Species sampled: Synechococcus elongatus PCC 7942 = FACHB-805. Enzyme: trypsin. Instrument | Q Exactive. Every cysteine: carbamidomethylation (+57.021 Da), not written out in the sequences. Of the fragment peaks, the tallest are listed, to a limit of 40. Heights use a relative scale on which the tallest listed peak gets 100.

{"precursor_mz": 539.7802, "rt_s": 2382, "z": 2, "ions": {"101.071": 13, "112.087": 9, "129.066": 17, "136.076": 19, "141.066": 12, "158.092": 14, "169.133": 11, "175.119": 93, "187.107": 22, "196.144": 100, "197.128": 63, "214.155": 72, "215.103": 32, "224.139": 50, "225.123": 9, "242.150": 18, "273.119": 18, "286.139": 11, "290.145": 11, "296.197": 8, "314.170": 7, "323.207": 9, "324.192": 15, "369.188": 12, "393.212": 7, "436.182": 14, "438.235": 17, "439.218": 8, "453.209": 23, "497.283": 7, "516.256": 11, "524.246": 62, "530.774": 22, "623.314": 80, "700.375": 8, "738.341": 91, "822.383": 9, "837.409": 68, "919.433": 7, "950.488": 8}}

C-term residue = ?
R, arginine.

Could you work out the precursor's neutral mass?
Neutral mass: 1077.546 Da; formula: (m/z − 1.00728) × 2.

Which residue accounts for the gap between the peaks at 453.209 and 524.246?
Measured gap 71.037 versus residue mass 71.037: a match to alanine (A).

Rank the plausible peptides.
* QLVDVAYDR (prob. 99%)

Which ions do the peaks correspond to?
a1 (101.071), Imm-R-NH3 (112.087), Imm-Y (136.076), y1-NH3 (158.092), y1 (175.119), int. VD-CO (187.107), a2 (214.155), int. VD (215.103), b2-H2O (224.139), b2-NH3 (225.123), b2 (242.150), y2-NH3 (273.119), int. DVA (286.139), y2 (290.145), int. VDV (314.170), b3-H2O (323.207), b3-NH3 (324.192), y3-NH3 (436.182), b4-H2O (438.235), b4-NH3 (439.218), y3 (453.209), y4 (524.246), p-H2O²⁺ (530.774), y5 (623.314), y6 (738.341), y7 (837.409), y8 (950.488)
Another precursor seems to contribute: RPDFIAPGGNAYGQR (3+), giving b3 (369.188), b4 (516.256), b6 (700.375), y8 (822.383), y9 (919.433)